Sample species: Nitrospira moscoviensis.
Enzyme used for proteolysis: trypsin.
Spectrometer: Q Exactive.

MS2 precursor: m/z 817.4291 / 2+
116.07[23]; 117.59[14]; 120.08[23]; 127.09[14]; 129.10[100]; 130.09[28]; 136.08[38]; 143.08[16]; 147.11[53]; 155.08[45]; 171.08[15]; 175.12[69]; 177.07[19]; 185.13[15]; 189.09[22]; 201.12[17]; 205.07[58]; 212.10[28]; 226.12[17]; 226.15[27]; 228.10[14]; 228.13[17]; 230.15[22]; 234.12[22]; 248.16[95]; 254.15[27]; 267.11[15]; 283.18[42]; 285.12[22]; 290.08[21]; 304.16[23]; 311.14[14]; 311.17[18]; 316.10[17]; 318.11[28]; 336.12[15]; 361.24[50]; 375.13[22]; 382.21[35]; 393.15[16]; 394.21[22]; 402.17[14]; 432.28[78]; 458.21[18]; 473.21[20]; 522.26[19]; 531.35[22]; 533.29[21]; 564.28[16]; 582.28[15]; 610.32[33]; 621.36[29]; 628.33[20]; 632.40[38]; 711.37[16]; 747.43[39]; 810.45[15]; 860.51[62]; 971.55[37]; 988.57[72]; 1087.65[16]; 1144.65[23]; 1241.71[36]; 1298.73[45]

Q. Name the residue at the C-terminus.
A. Residue: lysine (K).

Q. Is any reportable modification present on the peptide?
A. Yes, modified as follows: oxidation on M3.

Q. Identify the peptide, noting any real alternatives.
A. STM(ox)GPGVQLDTVALTK
Est. probability: 0.99

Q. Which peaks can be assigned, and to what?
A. y1 +K = 147.11, y2 +T = 248.16, y3 +L = 361.24, y4 +A = 432.28, y5 +V = 531.35, y6 +T = 632.40, y7 +D = 747.43, y8 +L = 860.51, y9 +Q = 988.57, y10 +V = 1087.65, y11 +G = 1144.65, y12 +P = 1241.71, y12++ = 621.36, y13 +G = 1298.73, b2 +ST = 189.09, b3 +M(ox) = 336.12, b4 +G = 393.15, y1-H2O = 129.10, y1-NH3 = 130.09, y2-H2O = 230.15, y9-NH3 = 971.55, b2-H2O = 171.08, b3-H2O = 318.11, b4-H2O = 375.13, internal-GP-CO = 127.09, internal-GP = 155.08, internal-M(ox)G-CO = 177.07, internal-AL = 185.13, internal-TV = 201.12, internal-M(ox)G = 205.07, internal-GPG = 212.10, internal-VQ = 228.13, internal-PGV = 254.15, internal-GPGV = 311.17, internal-PGVQ = 382.21, internal-PGVQLD = 610.32

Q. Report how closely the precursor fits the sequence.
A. The mass error is +2.7 ppm, as the calculated m/z is 817.4269.

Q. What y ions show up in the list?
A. y1, y2, y3, y4, y5, y6, y7, y8, y9, y10, y11, y12 and y13.

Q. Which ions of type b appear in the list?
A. b2, b3 and b4.